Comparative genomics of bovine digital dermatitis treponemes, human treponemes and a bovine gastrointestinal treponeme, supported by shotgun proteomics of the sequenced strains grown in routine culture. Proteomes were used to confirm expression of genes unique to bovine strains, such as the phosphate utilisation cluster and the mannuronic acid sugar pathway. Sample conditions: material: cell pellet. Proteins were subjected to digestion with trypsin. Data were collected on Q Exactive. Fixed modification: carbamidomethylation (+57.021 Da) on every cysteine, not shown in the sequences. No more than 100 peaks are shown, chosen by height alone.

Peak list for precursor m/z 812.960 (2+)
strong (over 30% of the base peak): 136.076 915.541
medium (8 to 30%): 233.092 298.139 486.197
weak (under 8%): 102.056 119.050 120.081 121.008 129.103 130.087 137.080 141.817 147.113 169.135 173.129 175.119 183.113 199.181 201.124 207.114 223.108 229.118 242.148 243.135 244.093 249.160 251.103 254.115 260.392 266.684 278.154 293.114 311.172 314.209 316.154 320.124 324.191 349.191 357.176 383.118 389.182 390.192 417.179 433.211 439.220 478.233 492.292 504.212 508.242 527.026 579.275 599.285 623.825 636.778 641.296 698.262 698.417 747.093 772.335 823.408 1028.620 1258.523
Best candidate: (pyro)-QVLDSALPVNILGFR
Confidence: 0.90
Other possibilities: none close
Molecular formula: C75H121N19O21
Matched intensity: 26%
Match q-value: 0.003
Precursor neutral mass: 1623.905 Da
Residues the ladder does not order: Q1-L3, S5-A6, P8-I11, L12-F14
Peak identities:
y(8): 915.541
b(5)-H2O: 508.242
a(2): 183.113
b(4): 439.220
b(3): 324.191
imm. F: 120.081
b(6)-H2O: 579.275
y(9): 1028.620
y(4): 492.292
internal PVN: 311.172
y(1): 175.119